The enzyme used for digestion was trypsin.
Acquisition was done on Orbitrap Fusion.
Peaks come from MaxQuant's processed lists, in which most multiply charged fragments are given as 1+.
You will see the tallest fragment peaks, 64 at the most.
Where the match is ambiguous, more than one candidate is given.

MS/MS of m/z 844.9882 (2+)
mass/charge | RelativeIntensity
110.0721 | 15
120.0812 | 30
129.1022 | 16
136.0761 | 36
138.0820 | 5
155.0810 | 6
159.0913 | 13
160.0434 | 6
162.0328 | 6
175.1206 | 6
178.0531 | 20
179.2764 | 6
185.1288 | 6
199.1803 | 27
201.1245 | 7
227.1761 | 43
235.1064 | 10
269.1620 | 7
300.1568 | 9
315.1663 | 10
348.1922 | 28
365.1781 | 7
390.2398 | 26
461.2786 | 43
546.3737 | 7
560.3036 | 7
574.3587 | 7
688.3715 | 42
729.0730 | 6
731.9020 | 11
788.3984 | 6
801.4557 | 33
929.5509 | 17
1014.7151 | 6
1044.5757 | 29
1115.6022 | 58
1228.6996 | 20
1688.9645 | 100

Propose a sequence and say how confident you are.
ILYALADKLGAAVGASR, very high

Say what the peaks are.
* 136.0761 = imm(Y)
* 175.1206 = y1
* 185.1288 = internal-AL
* 199.1803 = a2
* 227.1761 = b2
* 235.1064 = internal-YA
* 300.1568 = internal-LAD
* 315.1663 = internal-ADK
* 348.1922 = internal-LYA
* 390.2398 = b3
* 461.2786 = b4
* 574.3587 = b5
* 688.3715 = y8
* 731.9020 = y15²⁺
* 801.4557 = y9
* 929.5509 = y10
* 1044.5757 = y11
* 1228.6996 = y13
* 1688.9645 = parent

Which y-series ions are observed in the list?
y1, y8, y9, y10, y11, y13 and y15.

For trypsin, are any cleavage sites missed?
Missed sites: 1, after K8.